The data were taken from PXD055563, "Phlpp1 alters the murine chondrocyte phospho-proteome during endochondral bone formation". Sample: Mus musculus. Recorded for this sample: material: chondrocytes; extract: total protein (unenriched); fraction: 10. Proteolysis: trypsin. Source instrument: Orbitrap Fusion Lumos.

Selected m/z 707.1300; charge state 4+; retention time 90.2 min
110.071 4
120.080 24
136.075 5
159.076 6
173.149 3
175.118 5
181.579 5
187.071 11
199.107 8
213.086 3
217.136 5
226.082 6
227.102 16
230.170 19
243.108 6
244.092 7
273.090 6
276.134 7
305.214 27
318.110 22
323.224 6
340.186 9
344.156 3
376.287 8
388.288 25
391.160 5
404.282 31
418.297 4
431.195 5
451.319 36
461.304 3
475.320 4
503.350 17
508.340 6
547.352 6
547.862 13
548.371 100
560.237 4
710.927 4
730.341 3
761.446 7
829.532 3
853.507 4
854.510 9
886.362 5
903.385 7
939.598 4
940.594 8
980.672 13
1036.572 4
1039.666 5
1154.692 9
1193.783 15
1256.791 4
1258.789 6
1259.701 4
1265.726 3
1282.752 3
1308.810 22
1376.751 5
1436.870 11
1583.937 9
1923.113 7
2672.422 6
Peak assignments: 451.319 y1 | 548.371 y2 | 980.672 y3 | 547.862 y4^2 | 1193.783 y5 | 1308.810 y6 | 1436.870 y7 | 1583.937 y8 | 1923.113 y11 | 187.071 b2 | 318.110 b3 | 431.195 b4 | 560.237 b5 | 903.385 b8 | 886.362 b8-NH3 | 159.076 a2 | 199.107 internal TP | 226.082 internal EN-H2O | 227.102 internal PE | 243.108 internal NQ | 244.092 internal EN | 276.134 internal FQ | 340.186 internal PEL | 344.156 internal NQT | 391.160 internal FQD | 547.352 internal NK(+304.21) | 730.341 internal PELFQD | 761.446 internal DVNK(+304.21) | 120.080 imm F | 305.214 intact tag
Candidates:
  DAMLENQTPELFQDVNK(+304.21)PK(+304.21) 99%
Elemental formula: C112[13C]14H203N27[15N]4O39S
Theoretical neutral mass: 2824.4926 Da
Precursor mass error: -0.6 ppm
Intensity explained: 63%
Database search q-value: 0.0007
Stretches of unproven order: D1-A2, N6-T8, P9-L11